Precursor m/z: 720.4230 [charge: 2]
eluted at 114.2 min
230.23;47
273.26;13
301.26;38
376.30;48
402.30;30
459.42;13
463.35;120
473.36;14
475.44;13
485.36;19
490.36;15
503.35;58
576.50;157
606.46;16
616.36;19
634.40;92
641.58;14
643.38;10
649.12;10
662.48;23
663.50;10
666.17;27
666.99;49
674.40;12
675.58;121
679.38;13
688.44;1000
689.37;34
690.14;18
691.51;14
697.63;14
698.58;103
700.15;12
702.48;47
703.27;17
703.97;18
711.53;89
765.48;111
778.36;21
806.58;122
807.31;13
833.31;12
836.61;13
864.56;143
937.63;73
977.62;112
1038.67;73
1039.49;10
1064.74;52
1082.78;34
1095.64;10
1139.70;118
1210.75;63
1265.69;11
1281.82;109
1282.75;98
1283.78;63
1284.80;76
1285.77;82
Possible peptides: {"(tmt)-ATTMMVLSK(tmt)": "99%"}
Chemical formula: C57[13C]8H116N12[15N]2O17S2; Calculated monoisotopic mass: 1438.8293 Da; Precursor error: +1.5 ppm; Backbone bonds with an ion: 8 of 8; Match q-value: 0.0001; Order not fixed by the main ion series: none
Marked peaks:
y3	576.50
b6	864.56
y5	806.58
y4	675.58
y2	463.35
y8	1139.70
b7	977.62
b5	765.48
b4	634.40
p-H2O++	711.53
y6	937.63
y7	1038.67
b3	503.35
b8	1064.74
y1	376.30
b1	301.26
b2	402.30
y7 isotope	1039.49

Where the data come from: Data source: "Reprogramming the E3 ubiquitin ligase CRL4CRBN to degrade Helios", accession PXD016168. The biological material was derived from Homo sapiens. Sample details: run type: fraction series; strain: Jurkat; material: cells; health: T-cell acute lymphoblastic leukemia cell line; time: 4 hours; tmt channels: vehicle (DMSO) x3, ALV1 1 µM, ALV2 1 µM; fraction: 19. Protease used: trypsin. Fragment spectra were generated by CID and measured on Orbitrap Fusion Lumos. Fragments were measured at unit resolution, so match them within 0.5 m/z.